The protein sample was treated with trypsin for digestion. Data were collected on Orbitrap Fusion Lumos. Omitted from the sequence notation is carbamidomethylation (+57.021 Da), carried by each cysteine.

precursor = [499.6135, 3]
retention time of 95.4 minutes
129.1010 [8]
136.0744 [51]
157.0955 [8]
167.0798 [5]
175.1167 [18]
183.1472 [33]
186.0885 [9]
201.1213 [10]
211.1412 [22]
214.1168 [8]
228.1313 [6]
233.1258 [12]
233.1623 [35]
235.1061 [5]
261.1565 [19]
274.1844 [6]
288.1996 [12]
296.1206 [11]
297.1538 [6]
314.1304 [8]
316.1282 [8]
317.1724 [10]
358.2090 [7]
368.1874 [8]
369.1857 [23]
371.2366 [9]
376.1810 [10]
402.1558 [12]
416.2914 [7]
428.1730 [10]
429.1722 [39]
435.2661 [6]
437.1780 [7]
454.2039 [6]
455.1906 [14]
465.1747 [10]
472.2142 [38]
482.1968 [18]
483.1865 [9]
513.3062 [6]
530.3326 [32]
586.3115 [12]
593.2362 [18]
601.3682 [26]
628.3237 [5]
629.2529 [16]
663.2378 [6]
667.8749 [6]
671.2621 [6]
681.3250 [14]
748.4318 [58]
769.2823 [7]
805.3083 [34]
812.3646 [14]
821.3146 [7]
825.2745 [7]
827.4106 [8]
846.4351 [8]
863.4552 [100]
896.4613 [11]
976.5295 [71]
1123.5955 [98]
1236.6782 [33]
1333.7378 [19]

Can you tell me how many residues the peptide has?
Length: 12 residues.

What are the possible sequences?
YPLFLDFANKIR
Confidence: 99%
Close rivals: n/a

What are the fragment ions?
136.0744 is imm. Y, 175.1167 is y_1+, 233.1258 is a_2+, 288.1996 is y_2+, 358.2090 is internal-PLF, 376.1810 is internal-FLD, 416.2914 is y_3+, 513.3062 is y_4-NH3+, 530.3326 is y_4+, 586.3115 is internal-PLFLD, 601.3682 is y_5+, 748.4318 is y_6+, 846.4351 is y_7-NH3+, 863.4552 is y_7+, 976.5295 is y_8+, 1123.5955 is y_9+, 1236.6782 is y_10+, 1333.7378 is y_11+

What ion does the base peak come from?
The signal at m/z 863.4552 corresponds to y_7+, namely the last 7 residues (DFANKIR), charge 1+.